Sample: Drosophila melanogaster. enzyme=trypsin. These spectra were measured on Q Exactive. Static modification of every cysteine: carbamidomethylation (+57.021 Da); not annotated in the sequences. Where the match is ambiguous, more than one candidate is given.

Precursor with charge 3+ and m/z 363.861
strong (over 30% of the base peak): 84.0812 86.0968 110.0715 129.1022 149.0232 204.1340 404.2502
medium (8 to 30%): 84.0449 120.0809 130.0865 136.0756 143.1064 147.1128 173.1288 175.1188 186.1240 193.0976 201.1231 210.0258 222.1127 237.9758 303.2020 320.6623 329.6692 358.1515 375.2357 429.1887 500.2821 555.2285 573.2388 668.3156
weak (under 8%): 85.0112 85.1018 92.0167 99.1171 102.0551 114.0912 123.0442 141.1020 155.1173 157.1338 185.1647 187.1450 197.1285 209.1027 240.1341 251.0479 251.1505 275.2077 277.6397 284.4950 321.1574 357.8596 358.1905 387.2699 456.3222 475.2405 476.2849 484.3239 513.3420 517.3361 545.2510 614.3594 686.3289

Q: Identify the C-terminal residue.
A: Lysine [K].

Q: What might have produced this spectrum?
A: GYHAGSLTVGK
Chance of being right: 99%

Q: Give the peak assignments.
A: imm(K-NH3) at 84.0812; imm(L/I) at 86.0968; imm(H) at 110.0715; y1-H2O at 129.1022; y1-NH3 at 130.0865; imm(Y) at 136.0756; y1 at 147.1128; internal-SL-CO at 173.1288; y2-H2O at 186.1240; a2 at 193.0976; internal-SL at 201.1231; y2 at 204.1340; internal-HA at 209.1027; y3 at 303.2020; precursor-H2O(3+) at 357.8596; b3 at 358.1515; precursor-NH3(3+) at 358.1905; y4 at 404.2502; b4 at 429.1887; y5 at 517.3361; a6 at 545.2510; b6-H2O at 555.2285; b6 at 573.2388; b7-H2O at 668.3156; b7 at 686.3289